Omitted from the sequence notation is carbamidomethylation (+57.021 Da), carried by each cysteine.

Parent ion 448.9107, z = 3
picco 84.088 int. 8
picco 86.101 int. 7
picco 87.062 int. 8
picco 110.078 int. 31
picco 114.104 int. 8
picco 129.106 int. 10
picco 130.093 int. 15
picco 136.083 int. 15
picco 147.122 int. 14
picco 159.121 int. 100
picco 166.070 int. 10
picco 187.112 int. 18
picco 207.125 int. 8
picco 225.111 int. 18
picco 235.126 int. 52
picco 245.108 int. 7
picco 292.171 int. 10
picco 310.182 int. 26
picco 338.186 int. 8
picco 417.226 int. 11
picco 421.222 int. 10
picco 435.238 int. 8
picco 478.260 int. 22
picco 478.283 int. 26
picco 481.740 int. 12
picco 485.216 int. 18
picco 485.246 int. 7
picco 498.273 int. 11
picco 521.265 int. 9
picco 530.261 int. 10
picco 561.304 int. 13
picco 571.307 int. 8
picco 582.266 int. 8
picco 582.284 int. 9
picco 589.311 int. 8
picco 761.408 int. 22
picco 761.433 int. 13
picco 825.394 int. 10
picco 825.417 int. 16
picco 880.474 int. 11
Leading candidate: SVVPHSIM[+15.9949]PAYK
Confidence: high
Modifications: oxidation on M8
Chemical formula: C61H97N15O17S
Theoretical neutral mass: 1343.6908 Da
Matched intensity: 18%
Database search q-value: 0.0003
Measured neutral mass: 1343.710 Da
Ion assignments:
picco 84.088 int. 8 [none]
picco 86.101 int. 7 [none]
picco 87.062 int. 8 [none]
picco 110.078 int. 31 [none]
picco 114.104 int. 8 [none]
picco 129.106 int. 10 [none]
picco 130.093 int. 15 [none]
picco 136.083 int. 15 [none]
picco 147.122 int. 14 [none]
picco 159.121 int. 100 [none]
picco 166.070 int. 10 [none]
picco 187.112 int. 18 [none]
picco 207.125 int. 8 [none]
picco 225.111 int. 18 [none]
picco 235.126 int. 52 [none]
picco 245.108 int. 7 [none]
picco 292.171 int. 10 [none]
picco 310.182 int. 26 [y2]
picco 338.186 int. 8 [none]
picco 417.226 int. 11 [none]
picco 421.222 int. 10 [none]
picco 435.238 int. 8 [none]
picco 478.260 int. 22 [y4]
picco 478.283 int. 26 [none]
picco 481.740 int. 12 [y8^2]
picco 485.216 int. 18 [none]
picco 485.246 int. 7 [none]
picco 498.273 int. 11 [none]
picco 521.265 int. 9 [y9-18^2]
picco 530.261 int. 10 [y9^2]
picco 561.304 int. 13 [y5-64]
picco 571.307 int. 8 [none]
picco 582.266 int. 8 [none]
picco 582.284 int. 9 [none]
picco 589.311 int. 8 [b6-18]
picco 761.408 int. 22 [none]
picco 761.433 int. 13 [none]
picco 825.394 int. 10 [none]
picco 825.417 int. 16 [y7]
picco 880.474 int. 11 [none]

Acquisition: Sample conditions: organism: Helicobacter pylori. Proteolytic enzyme: trypsin.